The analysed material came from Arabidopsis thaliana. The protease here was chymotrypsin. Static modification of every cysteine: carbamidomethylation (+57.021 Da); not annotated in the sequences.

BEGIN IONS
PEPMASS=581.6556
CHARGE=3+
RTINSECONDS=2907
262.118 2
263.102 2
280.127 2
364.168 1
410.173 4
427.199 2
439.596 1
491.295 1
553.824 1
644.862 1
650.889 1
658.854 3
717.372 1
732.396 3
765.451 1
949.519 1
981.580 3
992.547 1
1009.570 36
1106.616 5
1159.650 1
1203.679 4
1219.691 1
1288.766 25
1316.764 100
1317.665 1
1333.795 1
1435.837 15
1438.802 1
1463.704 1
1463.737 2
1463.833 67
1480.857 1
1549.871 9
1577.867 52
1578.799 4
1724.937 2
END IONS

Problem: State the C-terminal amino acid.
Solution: Phenylalanine (F)

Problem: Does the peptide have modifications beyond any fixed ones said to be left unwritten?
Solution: Nope.

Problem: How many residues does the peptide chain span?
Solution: 15 residues in total.

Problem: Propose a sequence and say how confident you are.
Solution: ARLPNGRPFPPLFNF (confidence 0.99)

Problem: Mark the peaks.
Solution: 1316.76 b(12), 1463.83 b(13), 1577.87 b(14), 1009.57 b(9), 1288.77 a(12), 1435.84 a(13), 1549.87 a(14), 1106.62 b(10), 410.17 y(3)-NH3, 1203.68 b(11), 981.58 a(9), 263.10 y(2)-NH3, 427.20 y(3), 262.12 y(2)-H2O, 280.13 y(2), 992.55 b(9)-NH3, 765.45 b(7), 717.37 y(6)-NH3

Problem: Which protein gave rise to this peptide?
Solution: Shaggy-related protein kinase eta (ASK7, Q39011), residues 332 to 346; the same sequence is also encoded elsewhere (other genes: 2).

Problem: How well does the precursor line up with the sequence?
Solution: The m/z calculates to 581.6545, so the error is +1.9 ppm.